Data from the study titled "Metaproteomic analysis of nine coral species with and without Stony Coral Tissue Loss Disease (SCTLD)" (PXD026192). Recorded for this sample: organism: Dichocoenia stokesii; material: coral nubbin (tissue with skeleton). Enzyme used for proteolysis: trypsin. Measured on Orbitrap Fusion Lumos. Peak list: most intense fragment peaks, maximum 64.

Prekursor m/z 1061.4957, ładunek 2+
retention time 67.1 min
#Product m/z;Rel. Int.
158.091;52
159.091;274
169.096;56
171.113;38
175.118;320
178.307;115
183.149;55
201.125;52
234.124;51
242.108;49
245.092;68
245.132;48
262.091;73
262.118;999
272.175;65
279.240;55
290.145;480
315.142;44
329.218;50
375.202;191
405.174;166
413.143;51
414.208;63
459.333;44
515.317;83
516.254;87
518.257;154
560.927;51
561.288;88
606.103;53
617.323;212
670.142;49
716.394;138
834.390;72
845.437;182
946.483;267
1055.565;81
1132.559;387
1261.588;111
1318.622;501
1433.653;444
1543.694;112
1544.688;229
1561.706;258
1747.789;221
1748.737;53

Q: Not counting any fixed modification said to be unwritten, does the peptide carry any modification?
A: None to report.

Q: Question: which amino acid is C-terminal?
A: Arginine, symbol R.

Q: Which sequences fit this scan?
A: FNIWQDGEWTEVVIDDR
Match probability: 0.99
Next best: n/a

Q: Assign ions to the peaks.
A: {"158.091": "y1-NH3", "159.091": "immonium W", "175.118": "y1", "234.124": "a2", "245.092": "b2-NH3", "262.118": "b2", "290.145": "y2", "315.142": "int WQ", "375.202": "b3", "405.174": "y3", "518.257": "y4", "561.288": "b4", "617.323": "y5", "716.394": "y6", "845.437": "y7", "946.483": "y8", "1132.559": "y9", "1318.622": "y11", "1433.653": "y12", "1543.694": "y13-H2O", "1544.688": "y13-NH3", "1561.706": "y13", "1747.789": "y14"}

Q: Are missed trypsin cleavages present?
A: Missed sites: 0.

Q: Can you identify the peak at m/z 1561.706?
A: The m/z 1561.706 peak is y13, meaning the last 13 residues (QDGEWTEVVIDDR), charge 1+.

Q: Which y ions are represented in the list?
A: y1, y2, y3, y4, y5, y6, y7, y8, y9, y11, y12, y13 and y14.